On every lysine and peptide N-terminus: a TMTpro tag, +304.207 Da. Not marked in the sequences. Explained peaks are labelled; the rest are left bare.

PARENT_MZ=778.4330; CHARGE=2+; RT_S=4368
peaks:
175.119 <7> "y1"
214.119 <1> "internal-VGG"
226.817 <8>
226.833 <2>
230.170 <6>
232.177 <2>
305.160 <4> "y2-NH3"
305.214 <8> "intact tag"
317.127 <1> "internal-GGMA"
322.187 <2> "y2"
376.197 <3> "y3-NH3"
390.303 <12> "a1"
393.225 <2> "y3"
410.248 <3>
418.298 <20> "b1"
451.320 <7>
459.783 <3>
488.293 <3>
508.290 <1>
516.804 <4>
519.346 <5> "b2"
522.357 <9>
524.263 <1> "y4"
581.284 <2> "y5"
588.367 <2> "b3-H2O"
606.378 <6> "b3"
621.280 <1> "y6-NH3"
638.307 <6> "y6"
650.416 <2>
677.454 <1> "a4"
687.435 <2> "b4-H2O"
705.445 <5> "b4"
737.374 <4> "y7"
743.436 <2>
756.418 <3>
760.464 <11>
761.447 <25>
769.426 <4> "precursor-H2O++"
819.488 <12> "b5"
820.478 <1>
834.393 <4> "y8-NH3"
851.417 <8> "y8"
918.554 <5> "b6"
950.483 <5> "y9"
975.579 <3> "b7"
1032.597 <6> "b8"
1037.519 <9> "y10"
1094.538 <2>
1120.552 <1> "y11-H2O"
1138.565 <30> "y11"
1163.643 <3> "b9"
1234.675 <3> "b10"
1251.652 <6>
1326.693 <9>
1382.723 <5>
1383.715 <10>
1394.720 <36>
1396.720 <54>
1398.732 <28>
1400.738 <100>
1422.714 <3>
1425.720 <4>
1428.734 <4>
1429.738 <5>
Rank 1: ITSVNVGGMAFR, probability 99%
PTMs: only the fixed ones
Error: +0.1 ppm
Matched intensity: 35%
Bond coverage: 11 of 11
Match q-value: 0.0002
Observed mass: 1554.851 Da
Residues the ladder does not order: none

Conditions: Protease: trypsin. Which instrument? Orbitrap Fusion Lumos.